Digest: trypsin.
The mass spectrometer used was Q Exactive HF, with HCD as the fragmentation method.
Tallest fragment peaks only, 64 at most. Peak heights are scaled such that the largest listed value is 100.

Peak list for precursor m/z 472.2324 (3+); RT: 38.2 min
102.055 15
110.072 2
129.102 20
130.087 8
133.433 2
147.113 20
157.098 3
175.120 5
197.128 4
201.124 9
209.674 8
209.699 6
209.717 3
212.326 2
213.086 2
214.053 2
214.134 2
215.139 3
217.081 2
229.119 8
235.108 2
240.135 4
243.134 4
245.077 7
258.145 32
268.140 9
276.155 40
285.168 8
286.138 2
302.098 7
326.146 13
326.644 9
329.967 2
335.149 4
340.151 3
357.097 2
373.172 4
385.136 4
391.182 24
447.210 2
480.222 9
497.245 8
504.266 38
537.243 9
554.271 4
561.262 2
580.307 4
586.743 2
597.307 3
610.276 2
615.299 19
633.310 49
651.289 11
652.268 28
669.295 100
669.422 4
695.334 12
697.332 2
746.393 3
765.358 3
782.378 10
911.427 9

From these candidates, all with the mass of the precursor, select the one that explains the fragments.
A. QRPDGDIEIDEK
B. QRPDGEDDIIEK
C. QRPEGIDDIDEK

Best fit: A
Ion types: b and y; matched: 13 for A, 5 for B and 6 for C.

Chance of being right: 99%
Assignments: 102.055 immonium E, 129.102 y1-H2O, 130.087 y1-NH3, 147.113 y1, 201.124 int DI-CO, 213.086 int PD, 215.139 int IE-CO, 217.081 int DE-CO, 229.119 int DI, 243.134 int IE, 245.077 int DE, 258.145 y2-H2O, 268.140 b2-NH3, 276.155 y2, 285.168 b2, 286.138 int GDI, 326.146 b6-H2O(2+), 335.149 b6(2+), 373.172 y3-H2O, 385.136 int PDGD, 391.182 y3, 447.210 b8-H2O(2+), 480.222 b4-NH3, 497.245 b4, 504.266 y4, 537.243 b5-NH3, 554.271 b5, 561.262 b10-H2O(2+), 615.299 y5-H2O, 633.310 y5, 651.289 b6-H2O, 652.268 b6-NH3, 669.295 b6, 746.393 y6, 765.358 b7-NH3, 782.378 b7, 911.427 b8